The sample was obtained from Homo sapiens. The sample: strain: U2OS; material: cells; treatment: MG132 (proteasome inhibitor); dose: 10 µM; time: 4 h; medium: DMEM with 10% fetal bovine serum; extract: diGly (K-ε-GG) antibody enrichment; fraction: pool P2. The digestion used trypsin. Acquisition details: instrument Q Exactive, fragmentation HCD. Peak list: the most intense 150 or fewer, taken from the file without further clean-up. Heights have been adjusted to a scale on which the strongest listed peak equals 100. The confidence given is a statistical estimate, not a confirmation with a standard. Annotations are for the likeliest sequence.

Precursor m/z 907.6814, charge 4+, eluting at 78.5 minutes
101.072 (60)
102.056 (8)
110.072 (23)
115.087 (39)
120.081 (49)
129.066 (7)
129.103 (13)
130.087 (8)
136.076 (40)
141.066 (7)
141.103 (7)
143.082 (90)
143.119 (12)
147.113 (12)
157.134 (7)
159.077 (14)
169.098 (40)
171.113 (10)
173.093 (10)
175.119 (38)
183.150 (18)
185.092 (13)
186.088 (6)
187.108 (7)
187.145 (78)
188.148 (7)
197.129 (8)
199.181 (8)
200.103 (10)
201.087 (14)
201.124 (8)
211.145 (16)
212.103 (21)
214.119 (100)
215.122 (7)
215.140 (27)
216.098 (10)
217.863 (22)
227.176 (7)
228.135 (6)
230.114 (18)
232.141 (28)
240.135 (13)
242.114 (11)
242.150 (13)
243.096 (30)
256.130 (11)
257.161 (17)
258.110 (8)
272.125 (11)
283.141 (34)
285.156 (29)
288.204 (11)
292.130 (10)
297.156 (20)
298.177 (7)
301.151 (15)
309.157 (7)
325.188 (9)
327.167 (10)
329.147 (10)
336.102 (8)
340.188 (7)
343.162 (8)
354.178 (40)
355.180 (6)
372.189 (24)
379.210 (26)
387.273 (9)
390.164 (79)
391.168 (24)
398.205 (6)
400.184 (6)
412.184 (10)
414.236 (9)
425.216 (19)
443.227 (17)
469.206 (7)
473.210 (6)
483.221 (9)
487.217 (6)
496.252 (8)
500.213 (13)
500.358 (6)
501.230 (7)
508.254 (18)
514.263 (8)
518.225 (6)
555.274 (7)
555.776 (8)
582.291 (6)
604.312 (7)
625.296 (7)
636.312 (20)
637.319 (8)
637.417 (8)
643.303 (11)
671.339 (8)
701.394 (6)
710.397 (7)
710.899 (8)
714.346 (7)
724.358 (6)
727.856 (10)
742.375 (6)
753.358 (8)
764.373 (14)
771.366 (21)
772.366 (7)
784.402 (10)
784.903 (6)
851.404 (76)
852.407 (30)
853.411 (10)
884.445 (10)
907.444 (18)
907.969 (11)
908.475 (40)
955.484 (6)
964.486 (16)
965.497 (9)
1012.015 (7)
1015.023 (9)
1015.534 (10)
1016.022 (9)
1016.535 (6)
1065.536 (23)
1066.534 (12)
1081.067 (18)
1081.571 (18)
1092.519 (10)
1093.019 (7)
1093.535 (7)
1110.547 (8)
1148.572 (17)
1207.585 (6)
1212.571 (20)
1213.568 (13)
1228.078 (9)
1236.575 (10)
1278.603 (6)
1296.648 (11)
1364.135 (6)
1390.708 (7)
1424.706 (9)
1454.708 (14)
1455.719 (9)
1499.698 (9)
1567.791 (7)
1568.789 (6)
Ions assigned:
* 101.072 = imm(Q)
* 102.056 = imm(E)
* 115.087 = a(2)
* 120.081 = imm(F)
* 129.066 = internal AG
* 141.066 = internal AS-18
* 143.082 = b(2)
* 143.119 = internal GI-28
* 159.077 = internal AS
* 171.113 = internal GI
* 173.093 = internal AT
* 175.119 = y(1)
* 187.145 = internal TI-28
* 188.148 = internal TI-28 iso1
* 197.129 = internal TI-18
* 199.181 = internal LL-28
* 201.087 = internal AE
* 201.124 = internal IS
* 212.103 = internal AAS-18
* 214.119 = b(3)
* 215.122 = b(3) iso1
* 215.140 = internal TI
* 216.098 = internal SQ
* 227.176 = internal LL
* 230.114 = internal AAS
* 232.141 = y(2)
* 242.150 = internal AGI
* 257.161 = a(4)
* 258.110 = internal QE
* 272.125 = internal AAE
* 285.156 = b(4)
* 301.151 = internal AAAS
* 329.147 = internal AEAG
* 343.162 = internal AAEA
* 354.178 = b(5)-18
* 355.180 = b(5)-18 iso1
* 372.189 = b(5)
* 379.210 = y(3)
* 425.216 = b(6)-18
* 443.227 = b(6)
* 496.252 = b(7)-18
* 508.254 = y(4)
* 514.263 = b(7)
* 604.312 = internal LK[+114.0429]M[+15.9949]T
* 625.296 = b(8)-18
* 636.312 = y(5)
* 637.319 = y(5) iso1
* 643.303 = b(8)
* 714.346 = b(9)
* 727.856 = y(11)(2+)
* 753.358 = b(10)-18
* 764.373 = y(6)
* 771.366 = b(10)
* 772.366 = b(10) iso1
* 784.402 = y(12)(2+)
* 784.903 = y(12)(2+) iso1
* 851.404 = y(7)
* 852.407 = y(7) iso1
* 853.411 = y(7) iso2
* 884.445 = b(11)
* 955.484 = b(12)
* 964.486 = y(8)
* 965.497 = y(8) iso1
* 1065.536 = y(9)
* 1066.534 = y(9) iso1
* 1092.519 = y(18)(2+)
* 1093.019 = y(18)(2+) iso1
* 1148.572 = y(10)-64
* 1212.571 = y(10)
* 1213.568 = y(10) iso1
* 1364.135 = y(24)-17(2+)
* 1390.708 = y(11)-64
* 1454.708 = y(11)
* 1455.719 = y(11) iso1
* 1567.791 = y(12)
* 1568.789 = y(12) iso1
Possible peptides: {"AAAASAAEAGIATTGTEDSDDALLK[+114.0429]M[+15.9949]TISQQEFGR": "very strong, 99%"}
Formula: C149H243N43O60S
Mass error: -1.1 ppm
Explained intensity: 60%
Bond coverage: 24 of 34
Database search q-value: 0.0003
Source protein: 26S proteasome non-ATPase regulatory subunit 4 (PSMD4, P55036)
Position in protein: 238-272
Organism: Homo sapiens
Measured neutral mass: 3626.696 Da